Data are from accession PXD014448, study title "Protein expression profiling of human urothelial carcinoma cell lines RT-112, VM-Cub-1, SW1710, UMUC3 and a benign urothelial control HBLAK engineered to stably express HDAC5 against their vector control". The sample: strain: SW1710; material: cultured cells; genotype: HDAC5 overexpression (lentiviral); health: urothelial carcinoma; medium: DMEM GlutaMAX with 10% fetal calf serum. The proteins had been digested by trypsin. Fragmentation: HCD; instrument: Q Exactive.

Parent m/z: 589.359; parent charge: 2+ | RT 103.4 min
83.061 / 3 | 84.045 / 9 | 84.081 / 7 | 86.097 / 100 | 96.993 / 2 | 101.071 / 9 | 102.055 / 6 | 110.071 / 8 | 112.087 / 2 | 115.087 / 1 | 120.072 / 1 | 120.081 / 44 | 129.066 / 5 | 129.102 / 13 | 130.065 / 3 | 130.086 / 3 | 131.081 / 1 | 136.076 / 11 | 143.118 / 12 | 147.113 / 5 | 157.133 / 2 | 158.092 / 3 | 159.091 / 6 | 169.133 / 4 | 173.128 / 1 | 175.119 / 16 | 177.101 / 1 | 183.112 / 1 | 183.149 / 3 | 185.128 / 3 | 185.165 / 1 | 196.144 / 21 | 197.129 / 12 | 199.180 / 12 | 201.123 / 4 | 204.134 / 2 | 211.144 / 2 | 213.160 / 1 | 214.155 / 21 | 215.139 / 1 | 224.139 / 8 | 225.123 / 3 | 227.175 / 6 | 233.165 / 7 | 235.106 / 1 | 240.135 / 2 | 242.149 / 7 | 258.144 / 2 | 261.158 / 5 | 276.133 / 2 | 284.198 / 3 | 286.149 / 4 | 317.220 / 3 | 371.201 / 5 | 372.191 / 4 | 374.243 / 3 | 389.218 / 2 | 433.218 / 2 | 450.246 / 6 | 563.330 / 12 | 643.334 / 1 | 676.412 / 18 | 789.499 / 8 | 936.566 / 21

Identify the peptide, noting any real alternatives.
QIFILLFQR
Reliability: firm, 99%

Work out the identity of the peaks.
84.045 -> imm Q-NH3 | 86.097 -> imm L/I | 101.071 -> a1 | 112.087 -> imm R-NH3 | 120.081 -> imm F | 158.092 -> y1-NH3 | 175.119 -> y1 | 199.180 -> internal IL-CO | 214.155 -> a2 | 224.139 -> b2-H2O | 225.123 -> b2-NH3 | 227.175 -> internal IL | 233.165 -> internal IF-CO | 242.149 -> b2 | 261.158 -> internal IF | 276.133 -> internal FQ | 286.149 -> y2-NH3 | 372.191 -> b3-NH3 | 374.243 -> internal IFI | 389.218 -> b3 | 433.218 -> y3-NH3 | 450.246 -> y3 | 563.330 -> y4 | 676.412 -> y5 | 789.499 -> y6 | 936.566 -> y7

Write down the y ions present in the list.
y1, y3, y4, y5, y6 and y7.